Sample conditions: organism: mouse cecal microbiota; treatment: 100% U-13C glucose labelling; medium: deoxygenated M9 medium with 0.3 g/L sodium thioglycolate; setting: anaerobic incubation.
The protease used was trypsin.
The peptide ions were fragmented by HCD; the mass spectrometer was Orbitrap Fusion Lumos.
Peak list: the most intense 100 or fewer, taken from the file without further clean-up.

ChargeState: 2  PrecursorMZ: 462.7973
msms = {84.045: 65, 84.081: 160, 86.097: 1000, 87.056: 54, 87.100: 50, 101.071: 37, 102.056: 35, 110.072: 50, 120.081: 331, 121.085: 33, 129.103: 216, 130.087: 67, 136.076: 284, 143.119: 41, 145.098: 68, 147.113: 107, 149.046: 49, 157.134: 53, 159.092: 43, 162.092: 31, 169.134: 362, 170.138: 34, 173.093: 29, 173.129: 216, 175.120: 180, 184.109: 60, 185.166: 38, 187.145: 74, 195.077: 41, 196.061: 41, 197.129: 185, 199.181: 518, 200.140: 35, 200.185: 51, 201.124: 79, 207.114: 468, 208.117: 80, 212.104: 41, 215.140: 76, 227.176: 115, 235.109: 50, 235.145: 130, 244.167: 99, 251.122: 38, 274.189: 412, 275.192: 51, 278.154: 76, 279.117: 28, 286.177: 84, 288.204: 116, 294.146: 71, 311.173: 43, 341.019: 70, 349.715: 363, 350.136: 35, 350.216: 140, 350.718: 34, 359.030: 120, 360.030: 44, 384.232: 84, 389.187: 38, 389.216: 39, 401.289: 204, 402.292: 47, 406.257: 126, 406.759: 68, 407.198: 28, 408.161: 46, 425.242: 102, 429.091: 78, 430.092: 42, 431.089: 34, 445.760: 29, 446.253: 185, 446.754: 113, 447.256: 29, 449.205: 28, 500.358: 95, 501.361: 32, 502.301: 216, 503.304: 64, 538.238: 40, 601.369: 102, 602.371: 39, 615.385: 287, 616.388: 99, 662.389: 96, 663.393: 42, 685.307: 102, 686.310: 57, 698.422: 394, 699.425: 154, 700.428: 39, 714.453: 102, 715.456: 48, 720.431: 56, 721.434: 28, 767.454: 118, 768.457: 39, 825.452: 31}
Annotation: L/I immonium = 86.097, L/I immonium 13C = 87.100, y1 = 175.120, a2 = 199.181, a2 13C = 200.185, b2 = 227.176, y2 = 274.189, y2 13C = 275.192, y6 2+ = 349.715, y6 2+ 13C = 350.216, y6 2+ 13C2 = 350.718, y3 = 389.216, y7 2+ = 406.257, y7 2+ 13C = 406.759, internal-PVID = 425.242, y4 = 502.301, y4 13C = 503.304, y5 = 601.369, y5 13C = 602.371, y6 = 698.422, y6 13C = 699.425, y6 13C2 = 700.428
ID: IIPVIDVR (99%)
Calculated monoisotopic mass: 923.5804 Da
Precursor error: -0.4 ppm
Intensity explained: 38%
Bond coverage: 7 of 7
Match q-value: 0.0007
Order not fixed by the main ion series: none